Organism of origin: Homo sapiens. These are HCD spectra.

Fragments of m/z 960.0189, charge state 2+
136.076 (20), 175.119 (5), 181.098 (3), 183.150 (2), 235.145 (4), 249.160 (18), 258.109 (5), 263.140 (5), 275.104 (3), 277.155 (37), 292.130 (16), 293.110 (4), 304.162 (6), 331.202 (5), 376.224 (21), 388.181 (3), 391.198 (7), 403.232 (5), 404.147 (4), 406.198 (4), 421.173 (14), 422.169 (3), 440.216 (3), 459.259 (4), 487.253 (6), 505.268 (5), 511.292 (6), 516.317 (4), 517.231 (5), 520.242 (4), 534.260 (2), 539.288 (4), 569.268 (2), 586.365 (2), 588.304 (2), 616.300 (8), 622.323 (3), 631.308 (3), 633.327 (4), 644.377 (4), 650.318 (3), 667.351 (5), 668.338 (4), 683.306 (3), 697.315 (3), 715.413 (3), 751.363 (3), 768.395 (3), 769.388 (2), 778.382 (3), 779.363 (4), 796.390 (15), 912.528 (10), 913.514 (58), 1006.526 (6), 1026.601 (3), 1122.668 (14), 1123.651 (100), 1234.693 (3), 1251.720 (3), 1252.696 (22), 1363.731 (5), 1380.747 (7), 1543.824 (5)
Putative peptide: YLVYQEPIPTAQLVQ[Deamidated]R
Assignment confidence: very strong, 99%
Modified residues: deamidation on Q15
Molecular formula: C89H139N21O26
Calculated monoisotopic mass: 1918.0200 Da
Matched intensity: 78%
Bond coverage: 13 of 15
Protein match: Proteasome subunit alpha type-2 (PSMA2, P25787)
Position in protein: 98-113
Species: Homo sapiens
Order taken from the database: Y1-L2, P9-T10
Ions assigned:
136.076: immonium Y
175.119: y1
235.145: internal-VY-CO
249.160: a2
258.109: internal-QE
263.140: internal-VY
277.155: b2
292.130: internal-YQ
304.162: y2
376.224: b3
391.198: internal-VYQ
403.232: y3
421.173: internal-YQE
511.292: a4
516.317: y4
520.242: internal-VYQE
539.288: b4
644.377: y5
650.318: b5-NH3
667.351: b5
715.413: y6
768.395: a6
778.382: b6-H2O
779.363: b6-NH3
796.390: b6
913.514: y8
1006.526: b8
1026.601: y9
1123.651: y10
1234.693: y11-H2O
1252.696: y11
1363.731: y12-NH3
1380.747: y12
1543.824: y13